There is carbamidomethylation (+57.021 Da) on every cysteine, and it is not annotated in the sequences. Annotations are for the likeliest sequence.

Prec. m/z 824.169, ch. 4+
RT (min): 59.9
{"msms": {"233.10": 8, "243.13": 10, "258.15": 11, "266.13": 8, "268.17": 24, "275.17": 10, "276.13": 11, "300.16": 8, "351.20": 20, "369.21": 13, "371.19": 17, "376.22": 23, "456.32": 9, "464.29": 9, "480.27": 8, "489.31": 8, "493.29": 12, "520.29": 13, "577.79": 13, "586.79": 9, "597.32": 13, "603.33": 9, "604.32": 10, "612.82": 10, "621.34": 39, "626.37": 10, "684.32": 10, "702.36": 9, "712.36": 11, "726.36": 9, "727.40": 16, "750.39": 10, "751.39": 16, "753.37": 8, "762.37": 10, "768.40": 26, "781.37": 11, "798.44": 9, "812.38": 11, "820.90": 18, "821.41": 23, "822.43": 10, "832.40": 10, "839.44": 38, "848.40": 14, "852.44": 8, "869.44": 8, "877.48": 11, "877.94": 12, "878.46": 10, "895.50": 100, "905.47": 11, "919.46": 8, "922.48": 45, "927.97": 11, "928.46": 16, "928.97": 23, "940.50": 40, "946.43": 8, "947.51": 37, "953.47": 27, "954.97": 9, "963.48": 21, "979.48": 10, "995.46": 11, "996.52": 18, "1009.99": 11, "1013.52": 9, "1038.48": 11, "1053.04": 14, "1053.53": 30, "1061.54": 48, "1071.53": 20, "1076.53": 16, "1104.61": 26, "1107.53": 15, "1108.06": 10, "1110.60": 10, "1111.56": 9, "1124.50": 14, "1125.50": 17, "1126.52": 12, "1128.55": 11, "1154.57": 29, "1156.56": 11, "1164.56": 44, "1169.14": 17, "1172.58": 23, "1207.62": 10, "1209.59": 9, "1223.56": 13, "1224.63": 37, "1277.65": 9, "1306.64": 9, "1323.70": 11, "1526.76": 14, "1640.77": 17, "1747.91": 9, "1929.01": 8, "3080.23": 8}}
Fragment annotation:
y2	275.17
y3	376.22
y4	489.31
y5	626.37
y6	727.40
y7	798.44
y8	895.50
y10	1110.60
y11	1224.63
y11(2+)	612.82
y12	1323.70
y15	1640.77
y15(2+)	820.90
y17(2+)	927.97
y18(2+)	963.48
y20(2+)	1061.54
b2	243.13
b5	621.34
b6	768.40
b7	839.44
b8	940.50
b9	1071.53
b10	1172.58
b10(2+)	586.79
y2-17	258.15
y8-18	877.48
y8-17	878.46
y11-17	1207.62
y15-17(2+)	812.38
y17-17(2+)	919.46
y18-17(2+)	954.97
y20-17(2+)	1053.04
b5-18	603.33
b6-18	750.39
b8-18	922.48
b9-18	1053.53
b10-18	1154.57
b10-18(2+)	577.79
int TM	233.10
int HQ	266.13
int PVA	268.17
int QF	276.13
int TPVA	369.21
int PATHI	520.29
int PVATID	597.32
Proposed peptides: {"ELIHQFATMTPVATIDDSVNNTPATHITQK": "99%"}
Elemental formula: C143H229N39O48S; Calculated mass: 3292.6398 Da; Backbone bonds with an ion: 20 of 29; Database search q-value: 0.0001; Stretches of unproven order: E1-L2, I3-Q5, P11-V12, T14-I15, D16-S18, N21-T22, Q29-K30
Likely interfering peptide: AVEALGCPVFLGGMAR [z=2] - b3 300.16, b4 371.19, y6 604.32, y7 751.39, y9 947.51, y11 1164.56, y12 1277.65

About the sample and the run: Protein digestion was performed with trypsin. Fragmentation = HCD.